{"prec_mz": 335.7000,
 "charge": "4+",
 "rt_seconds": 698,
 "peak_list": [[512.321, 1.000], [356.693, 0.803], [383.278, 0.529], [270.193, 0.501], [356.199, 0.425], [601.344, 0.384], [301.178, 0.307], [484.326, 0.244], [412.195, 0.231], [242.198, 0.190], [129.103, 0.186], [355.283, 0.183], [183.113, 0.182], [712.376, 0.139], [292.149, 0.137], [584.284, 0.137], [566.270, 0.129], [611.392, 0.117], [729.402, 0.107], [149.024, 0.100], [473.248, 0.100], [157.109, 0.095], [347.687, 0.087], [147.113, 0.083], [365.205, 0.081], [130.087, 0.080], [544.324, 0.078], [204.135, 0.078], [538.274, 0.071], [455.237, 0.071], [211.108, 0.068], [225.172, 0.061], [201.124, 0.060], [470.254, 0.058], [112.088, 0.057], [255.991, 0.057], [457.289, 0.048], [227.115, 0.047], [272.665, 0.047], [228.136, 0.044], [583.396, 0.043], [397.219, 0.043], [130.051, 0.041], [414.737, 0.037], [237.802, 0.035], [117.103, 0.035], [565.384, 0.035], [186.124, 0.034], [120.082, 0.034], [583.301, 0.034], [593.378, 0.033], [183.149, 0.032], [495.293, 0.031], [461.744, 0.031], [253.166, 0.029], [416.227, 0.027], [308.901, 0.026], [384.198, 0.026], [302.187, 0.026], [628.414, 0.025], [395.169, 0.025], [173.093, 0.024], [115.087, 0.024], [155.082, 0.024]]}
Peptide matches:
  RLLEVQGSRPGK, 0.99
Molecular formula: C57H102N20O17 | Intensity explained: 74% | Protein: Serine/threonine-protein phosphatase PP1-alpha catalytic subunit (PPP1CA, P62136) | Organism: Homo sapiens | Observed mass: 1338.771 Da
Assigned peaks:
112.09,imm R-NH3
129.10,y1-H2O
130.09,y1-NH3
147.11,y1
155.08,int. PG
186.12,y2-H2O
204.14,y2
228.14,int. VQ
242.20,a2
253.17,b2-NH3
270.19,b2
272.67,y5^2
301.18,y6^2
355.28,a3
356.20,y7-H2O^2
356.69,y7-NH3^2
365.21,y7^2
383.28,b3
414.74,y8^2
457.29,y4
470.25,y9-H2O^2
484.33,a4
495.29,b4-NH3
512.32,b4
544.32,y5
583.40,a5
593.38,b5-H2O
601.34,y6
611.39,b5
712.38,y7-NH3
729.40,y7

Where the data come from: Organism: Homo sapiens. Acquired with HCD fragmentation.